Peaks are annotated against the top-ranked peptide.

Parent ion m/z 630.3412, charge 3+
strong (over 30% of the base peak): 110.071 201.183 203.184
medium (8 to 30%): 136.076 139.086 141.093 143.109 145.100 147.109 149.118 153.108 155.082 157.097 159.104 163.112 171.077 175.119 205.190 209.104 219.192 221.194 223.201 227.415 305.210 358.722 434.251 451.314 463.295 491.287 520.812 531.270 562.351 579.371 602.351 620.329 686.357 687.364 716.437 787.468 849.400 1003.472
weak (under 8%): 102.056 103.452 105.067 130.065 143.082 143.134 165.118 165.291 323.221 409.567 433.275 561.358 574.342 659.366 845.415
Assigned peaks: y1 = 451.314; y2 = 579.371; y3 = 716.437; y3++ = 358.722; y4 = 787.468; y7++ = 520.812; b1 = 491.287; b2 = 620.329; b5 = 849.400; b7 = 1003.472; y2-NH3 = 562.351; a1 = 463.295; immonium E = 102.056; immonium H = 110.071; whole tag = 305.210
Possible peptides:
#1 [+304.2054]-WEGGDPGVAHQK[+304.2054]	0.99
PTMs: an iTRAQ 8-plex tag on the N-terminus and an iTRAQ 8-plex tag on K12; Formula: C70[13C]14H129N23[15N]2O24; Monoisotopic mass: 1888.0053 Da; Protein match: Heat shock protein family A (Hsp70) member 12B (HSPA12B, A0A8C2QV35); Residues: 91-102; Precursor neutral mass: 1888.002 Da

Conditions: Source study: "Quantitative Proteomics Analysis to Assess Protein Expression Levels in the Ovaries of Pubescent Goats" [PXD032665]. The sample material stems from Capra hircus. Conditions of this sample: strain: Anhui white goat; material: ovary; itraq mix: prepubertal and pubertal ovaries. Cleavage enzyme: trypsin. These spectra were measured on Q Exactive HF.